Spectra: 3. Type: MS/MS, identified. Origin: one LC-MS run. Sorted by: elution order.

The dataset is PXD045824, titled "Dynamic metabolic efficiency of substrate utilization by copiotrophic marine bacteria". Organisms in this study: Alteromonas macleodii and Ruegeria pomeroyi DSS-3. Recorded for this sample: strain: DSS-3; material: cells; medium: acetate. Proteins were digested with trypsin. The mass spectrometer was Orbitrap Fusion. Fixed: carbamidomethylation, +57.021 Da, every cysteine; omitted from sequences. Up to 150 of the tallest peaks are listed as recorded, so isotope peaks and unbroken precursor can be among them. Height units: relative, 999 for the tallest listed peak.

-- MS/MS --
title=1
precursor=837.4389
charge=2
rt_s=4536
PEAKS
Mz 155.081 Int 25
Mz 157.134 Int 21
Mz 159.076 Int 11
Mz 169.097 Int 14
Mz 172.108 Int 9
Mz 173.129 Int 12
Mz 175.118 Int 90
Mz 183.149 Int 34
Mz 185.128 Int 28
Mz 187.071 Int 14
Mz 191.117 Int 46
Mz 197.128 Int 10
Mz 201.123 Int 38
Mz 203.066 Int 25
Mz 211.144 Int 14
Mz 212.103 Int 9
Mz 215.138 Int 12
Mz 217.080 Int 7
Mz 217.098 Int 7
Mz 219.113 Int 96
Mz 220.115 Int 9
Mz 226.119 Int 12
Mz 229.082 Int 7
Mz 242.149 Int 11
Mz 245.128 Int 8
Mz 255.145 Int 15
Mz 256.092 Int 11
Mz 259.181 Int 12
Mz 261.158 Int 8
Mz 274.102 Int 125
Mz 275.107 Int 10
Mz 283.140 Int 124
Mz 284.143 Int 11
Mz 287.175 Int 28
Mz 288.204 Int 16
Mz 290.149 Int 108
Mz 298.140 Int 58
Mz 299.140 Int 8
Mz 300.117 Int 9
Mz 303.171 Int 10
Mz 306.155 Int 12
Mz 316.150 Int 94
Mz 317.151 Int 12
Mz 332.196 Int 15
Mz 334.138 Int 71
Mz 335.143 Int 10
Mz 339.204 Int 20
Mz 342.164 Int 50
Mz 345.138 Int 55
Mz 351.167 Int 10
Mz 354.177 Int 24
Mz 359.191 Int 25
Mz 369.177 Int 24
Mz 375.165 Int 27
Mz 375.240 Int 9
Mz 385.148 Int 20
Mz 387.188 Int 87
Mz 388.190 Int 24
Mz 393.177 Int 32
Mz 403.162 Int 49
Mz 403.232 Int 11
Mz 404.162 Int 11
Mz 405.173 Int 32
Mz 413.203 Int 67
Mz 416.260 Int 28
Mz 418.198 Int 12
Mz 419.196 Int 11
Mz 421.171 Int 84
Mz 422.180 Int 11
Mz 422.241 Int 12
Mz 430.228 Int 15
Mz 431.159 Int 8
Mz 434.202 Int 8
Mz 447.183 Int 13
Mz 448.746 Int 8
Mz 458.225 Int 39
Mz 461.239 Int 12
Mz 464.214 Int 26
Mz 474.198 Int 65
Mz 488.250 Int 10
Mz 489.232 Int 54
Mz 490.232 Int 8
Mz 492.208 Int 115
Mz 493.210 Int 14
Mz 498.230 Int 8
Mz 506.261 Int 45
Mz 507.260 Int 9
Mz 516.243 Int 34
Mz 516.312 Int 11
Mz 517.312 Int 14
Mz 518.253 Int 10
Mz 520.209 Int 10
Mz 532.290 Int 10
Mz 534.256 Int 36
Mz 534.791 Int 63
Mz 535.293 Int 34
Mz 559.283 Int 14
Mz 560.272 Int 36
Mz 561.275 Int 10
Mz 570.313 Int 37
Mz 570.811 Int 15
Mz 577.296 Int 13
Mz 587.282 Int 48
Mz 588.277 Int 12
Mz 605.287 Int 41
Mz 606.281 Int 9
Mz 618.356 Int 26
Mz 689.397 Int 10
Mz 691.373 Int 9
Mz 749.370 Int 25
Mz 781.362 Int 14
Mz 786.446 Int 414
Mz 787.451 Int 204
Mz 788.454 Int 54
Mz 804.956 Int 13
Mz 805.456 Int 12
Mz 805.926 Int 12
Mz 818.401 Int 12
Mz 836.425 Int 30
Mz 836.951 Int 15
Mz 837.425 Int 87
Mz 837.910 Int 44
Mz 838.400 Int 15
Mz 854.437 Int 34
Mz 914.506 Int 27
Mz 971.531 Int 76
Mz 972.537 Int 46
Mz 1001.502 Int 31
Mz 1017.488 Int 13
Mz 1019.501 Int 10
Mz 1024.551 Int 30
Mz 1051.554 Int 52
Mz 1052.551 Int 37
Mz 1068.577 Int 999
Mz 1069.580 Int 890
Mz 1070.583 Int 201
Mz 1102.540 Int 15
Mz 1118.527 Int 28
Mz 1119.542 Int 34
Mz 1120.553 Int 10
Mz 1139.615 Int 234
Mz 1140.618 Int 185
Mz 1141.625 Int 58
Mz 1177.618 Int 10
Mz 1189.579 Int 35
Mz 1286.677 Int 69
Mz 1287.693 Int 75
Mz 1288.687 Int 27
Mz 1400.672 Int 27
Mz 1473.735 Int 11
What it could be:
* LSDAFAPGQPATTGAIR selected as M+1 (probable)
Share of listed intensity explained: 75%; Observed mass: 1672.863 Da (M+1 peak)
Labelled peaks:
mz,ion
155.081,internal-PG
157.134,internal-AI-CO
159.076,internal-TG
169.097,internal-AP
173.129,a2
175.118,y1
185.128,internal-AI
187.071,internal-DA
191.117,internal-AF-CO
201.123,b2
203.066,internal-SD
219.113,internal-AF
220.115,internal-AF M+1
226.119,internal-QP
242.149,internal-GAI
256.092,internal-SDA-H2O
274.102,internal-SDA
275.107,internal-SDA M+1
283.140,internal-PGQ
284.143,internal-PGQ M+1
288.204,y2
290.149,internal-AFA
298.140,b3-H2O
299.140,b3-H2O M+1
316.150,b3
317.151,b3 M+1
334.138,internal-DAF
335.143,internal-DAF M+1
354.177,internal-APGQ
359.191,a4
369.177,b4-H2O
387.188,b4
388.190,b4 M+1
405.173,internal-DAFA
416.260,y4
421.171,internal-SDAF
448.746,y9-H2O++
506.261,a5
507.260,a5 M+1
516.243,b5-H2O
517.312,y5
534.256,b5
534.791,y11++
535.293,y11++ M+1
570.313,y12++
570.811,y12++ M+1
577.296,a6
587.282,b6-H2O
605.287,b6
618.356,y6
689.397,y7
786.446,y8
787.451,y8 M+1
788.454,y8 M+2
914.506,y9
971.531,y10
972.537,y10 M+1
1051.554,y11-NH3
1052.551,y11-NH3 M+1
1068.577,y11
1069.580,y11 M+1
1070.583,y11 M+2
1139.615,y12
1140.618,y12 M+1
1141.625,y12 M+2
1286.677,y13

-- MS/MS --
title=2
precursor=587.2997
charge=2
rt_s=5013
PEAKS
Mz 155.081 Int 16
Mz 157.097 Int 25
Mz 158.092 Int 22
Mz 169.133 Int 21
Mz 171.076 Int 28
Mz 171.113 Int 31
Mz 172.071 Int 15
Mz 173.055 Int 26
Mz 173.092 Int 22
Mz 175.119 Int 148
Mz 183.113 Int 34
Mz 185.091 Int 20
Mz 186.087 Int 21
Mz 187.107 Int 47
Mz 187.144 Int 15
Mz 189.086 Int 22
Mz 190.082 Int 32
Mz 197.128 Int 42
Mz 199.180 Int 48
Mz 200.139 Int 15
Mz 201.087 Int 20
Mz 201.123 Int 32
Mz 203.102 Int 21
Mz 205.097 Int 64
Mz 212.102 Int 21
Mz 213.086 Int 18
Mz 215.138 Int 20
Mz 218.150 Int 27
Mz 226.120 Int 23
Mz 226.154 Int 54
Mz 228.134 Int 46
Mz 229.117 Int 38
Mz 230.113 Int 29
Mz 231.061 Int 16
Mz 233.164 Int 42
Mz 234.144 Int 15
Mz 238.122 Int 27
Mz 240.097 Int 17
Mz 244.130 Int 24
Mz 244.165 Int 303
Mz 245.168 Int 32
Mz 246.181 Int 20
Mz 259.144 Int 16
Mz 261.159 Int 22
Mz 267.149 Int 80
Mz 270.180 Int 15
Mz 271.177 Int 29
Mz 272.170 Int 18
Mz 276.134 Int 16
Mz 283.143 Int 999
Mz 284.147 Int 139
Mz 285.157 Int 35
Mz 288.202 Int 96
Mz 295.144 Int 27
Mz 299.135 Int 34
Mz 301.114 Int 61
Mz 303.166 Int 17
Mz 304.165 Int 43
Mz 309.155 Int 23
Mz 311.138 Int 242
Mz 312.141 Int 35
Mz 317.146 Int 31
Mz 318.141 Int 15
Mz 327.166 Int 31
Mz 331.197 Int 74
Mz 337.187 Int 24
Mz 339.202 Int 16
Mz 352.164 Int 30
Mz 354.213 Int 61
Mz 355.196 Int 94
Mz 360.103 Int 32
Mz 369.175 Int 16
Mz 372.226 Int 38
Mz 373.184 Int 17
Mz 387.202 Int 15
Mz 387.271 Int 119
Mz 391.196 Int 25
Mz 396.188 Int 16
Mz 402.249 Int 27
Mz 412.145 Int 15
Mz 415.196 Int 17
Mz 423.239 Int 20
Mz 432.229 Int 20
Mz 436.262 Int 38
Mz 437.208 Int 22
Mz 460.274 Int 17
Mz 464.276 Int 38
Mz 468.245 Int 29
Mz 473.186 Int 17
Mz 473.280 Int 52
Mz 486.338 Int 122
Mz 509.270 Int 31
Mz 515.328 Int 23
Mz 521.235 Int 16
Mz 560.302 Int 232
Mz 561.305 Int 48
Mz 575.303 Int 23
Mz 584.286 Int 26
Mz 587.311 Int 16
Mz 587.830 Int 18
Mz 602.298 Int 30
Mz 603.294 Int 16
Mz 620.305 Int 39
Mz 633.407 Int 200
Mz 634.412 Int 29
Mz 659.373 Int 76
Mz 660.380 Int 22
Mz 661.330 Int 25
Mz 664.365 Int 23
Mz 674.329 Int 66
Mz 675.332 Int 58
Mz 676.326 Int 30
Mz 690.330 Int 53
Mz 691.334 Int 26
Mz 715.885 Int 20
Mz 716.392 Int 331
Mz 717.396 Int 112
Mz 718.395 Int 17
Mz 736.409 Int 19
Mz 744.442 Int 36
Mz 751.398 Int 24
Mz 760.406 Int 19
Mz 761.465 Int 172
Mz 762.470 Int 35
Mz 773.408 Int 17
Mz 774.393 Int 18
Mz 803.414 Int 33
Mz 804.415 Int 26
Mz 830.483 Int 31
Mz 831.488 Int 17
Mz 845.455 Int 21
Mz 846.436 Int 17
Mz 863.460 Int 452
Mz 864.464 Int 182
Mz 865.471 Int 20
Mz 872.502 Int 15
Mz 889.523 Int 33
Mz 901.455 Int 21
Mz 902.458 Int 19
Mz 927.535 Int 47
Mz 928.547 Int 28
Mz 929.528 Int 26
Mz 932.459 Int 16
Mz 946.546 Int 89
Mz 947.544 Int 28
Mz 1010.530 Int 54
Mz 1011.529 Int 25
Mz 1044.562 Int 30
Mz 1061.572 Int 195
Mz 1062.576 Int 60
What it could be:
* YFFGVSTQPK (confident)
Share of listed intensity explained: 53%; Observed mass: 1172.585 Da
Labelled peaks:
mz,ion
157.097,internal-GV
171.076,internal-ST-H2O
187.107,internal-VS
189.086,internal-ST
205.097,internal-FG
212.102,internal-TQ-H2O
226.120,internal-QP
226.154,y2-H2O
230.113,internal-TQ
244.130,internal-GVS
244.165,y2
245.168,y2 M+1
267.149,internal-FF-CO
283.143,a2
284.147,a2 M+1
295.144,internal-FF
299.135,internal-STQ-H2O
304.165,internal-FGV
309.155,internal-TQP-H2O
311.138,b2
312.141,b2 M+1
317.146,internal-STQ
327.166,internal-TQP
352.164,internal-FFG
354.213,y3-H2O
355.196,y3-NH3
372.226,y3
391.196,internal-FGVS
432.229,y8++
560.302,y5
561.305,y5 M+1
659.373,y6
660.380,y6 M+1
716.392,y7
717.396,y7 M+1
718.395,y7 M+2
845.455,y8-H2O
846.436,y8-NH3
863.460,y8
864.464,y8 M+1
865.471,y8 M+2
1010.530,y9
1011.529,y9 M+1
Probably mixed in: EVKEPVAAEIDDELAK/3 at m/z 585.97, with y2 218.150, b2 229.117, y4 460.274, y5 575.303, y6 690.330, y7 803.414, y8 932.459

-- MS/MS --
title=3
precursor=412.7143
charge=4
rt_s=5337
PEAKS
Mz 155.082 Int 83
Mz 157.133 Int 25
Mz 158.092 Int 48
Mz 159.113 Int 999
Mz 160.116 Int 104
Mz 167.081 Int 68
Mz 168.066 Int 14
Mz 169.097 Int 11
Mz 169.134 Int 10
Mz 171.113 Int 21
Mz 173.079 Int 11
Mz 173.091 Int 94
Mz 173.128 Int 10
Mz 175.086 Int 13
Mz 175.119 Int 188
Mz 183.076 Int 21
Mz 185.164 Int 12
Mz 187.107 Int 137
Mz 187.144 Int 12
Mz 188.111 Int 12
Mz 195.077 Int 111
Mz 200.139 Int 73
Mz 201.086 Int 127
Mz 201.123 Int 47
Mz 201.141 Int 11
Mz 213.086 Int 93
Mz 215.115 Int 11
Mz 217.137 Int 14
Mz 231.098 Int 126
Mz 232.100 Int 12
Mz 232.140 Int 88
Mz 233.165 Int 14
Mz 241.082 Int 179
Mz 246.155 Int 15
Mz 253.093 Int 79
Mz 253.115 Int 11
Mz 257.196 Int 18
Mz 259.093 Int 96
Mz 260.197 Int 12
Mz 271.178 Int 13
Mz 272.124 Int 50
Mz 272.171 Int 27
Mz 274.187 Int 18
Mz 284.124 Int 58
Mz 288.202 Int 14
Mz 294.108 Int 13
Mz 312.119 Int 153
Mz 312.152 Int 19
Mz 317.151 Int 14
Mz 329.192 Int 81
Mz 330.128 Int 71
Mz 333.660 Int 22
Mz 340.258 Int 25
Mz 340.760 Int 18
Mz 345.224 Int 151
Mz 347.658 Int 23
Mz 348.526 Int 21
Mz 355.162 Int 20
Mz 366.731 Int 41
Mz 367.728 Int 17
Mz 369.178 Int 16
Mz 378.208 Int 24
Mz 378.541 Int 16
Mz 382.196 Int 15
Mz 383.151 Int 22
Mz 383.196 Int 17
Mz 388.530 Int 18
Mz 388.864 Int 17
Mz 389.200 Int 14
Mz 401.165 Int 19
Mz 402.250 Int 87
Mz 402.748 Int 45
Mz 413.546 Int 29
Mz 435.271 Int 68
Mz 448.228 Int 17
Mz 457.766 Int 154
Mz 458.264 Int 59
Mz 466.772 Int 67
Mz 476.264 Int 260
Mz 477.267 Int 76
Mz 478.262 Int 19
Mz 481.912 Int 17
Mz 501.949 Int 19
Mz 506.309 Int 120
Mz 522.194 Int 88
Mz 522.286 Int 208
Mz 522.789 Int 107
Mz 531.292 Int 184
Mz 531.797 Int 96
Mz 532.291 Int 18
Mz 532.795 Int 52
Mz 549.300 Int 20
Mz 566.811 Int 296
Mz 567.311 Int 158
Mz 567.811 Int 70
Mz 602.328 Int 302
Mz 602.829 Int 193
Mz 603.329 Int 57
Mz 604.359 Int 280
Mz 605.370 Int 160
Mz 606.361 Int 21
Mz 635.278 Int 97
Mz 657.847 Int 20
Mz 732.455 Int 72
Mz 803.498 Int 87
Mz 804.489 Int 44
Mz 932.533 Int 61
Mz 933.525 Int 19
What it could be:
* SVEEAAEEAKKMLGR (confident)
Share of listed intensity explained: 75%; Observed mass: 1646.828 Da
Labelled peaks:
mz,ion
158.092,y1-NH3
159.113,a2
160.116,a2 M+1
169.097,b2-H2O
171.113,internal-LG
173.091,internal-EA-CO
175.119,y1
183.076,internal-EA-H2O
187.107,b2
188.111,b2 M+1
200.139,internal-AK
201.086,internal-EA
201.141,internal-AK M+1
215.115,y2-NH3
231.098,internal-EE-CO
232.100,internal-EE-CO M+1
232.140,y2
241.082,internal-EE-H2O
257.196,internal-KK
259.093,internal-EE
272.124,internal-EAA
312.119,internal-EEA-H2O
330.128,internal-EEA
345.224,y3
366.731,y6++
378.208,y10+++
378.541,y10+++ M+1
401.165,internal-EEAA
402.250,y7++
402.748,y7++ M+1
457.766,y8-H2O++
458.264,y8-H2O++ M+1
466.772,y8++
476.264,y4
477.267,y4 M+1
522.286,y9-H2O++
522.789,y9-H2O++ M+1
531.292,y9++
531.797,y9++ M+1
566.811,y10++
567.311,y10++ M+1
567.811,y10++ M+2
602.328,y11++
602.829,y11++ M+1
603.329,y11++ M+2
604.359,y5
657.847,y12-H2O++
732.455,y6
803.498,y7
932.533,y8